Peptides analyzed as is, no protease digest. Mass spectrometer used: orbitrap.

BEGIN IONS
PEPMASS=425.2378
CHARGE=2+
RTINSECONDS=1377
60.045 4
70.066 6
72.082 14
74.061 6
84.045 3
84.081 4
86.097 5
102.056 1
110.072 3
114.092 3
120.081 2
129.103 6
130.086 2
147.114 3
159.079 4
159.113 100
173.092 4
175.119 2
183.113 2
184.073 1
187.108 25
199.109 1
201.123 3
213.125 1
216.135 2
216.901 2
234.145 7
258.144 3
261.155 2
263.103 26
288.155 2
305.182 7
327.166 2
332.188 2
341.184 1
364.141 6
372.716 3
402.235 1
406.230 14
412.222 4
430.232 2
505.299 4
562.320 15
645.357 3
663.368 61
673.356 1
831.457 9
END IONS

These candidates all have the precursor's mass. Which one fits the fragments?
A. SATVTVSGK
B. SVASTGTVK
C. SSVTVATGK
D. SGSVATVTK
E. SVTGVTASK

Option E.

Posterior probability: 99%
Peaks accounted for:
ion	m/z
a1	60.05
imm V	72.08
imm T	74.06
imm K-NH3	84.08
y1-H2O	129.10
y1-NH3	130.09
y1	147.11
a2	159.11
TA internal	173.09
VT-H2O internal	183.11
b2	187.11
VT internal	201.12
y2-H2O	216.14
y2	234.15
VTG internal	258.14
b3	288.16
y3	305.18
b4-H2O	327.17
y7^2	332.19
y8-H2O^2	372.72
y4	406.23
y5	505.30
y6	562.32
y7-H2O	645.36
y7	663.37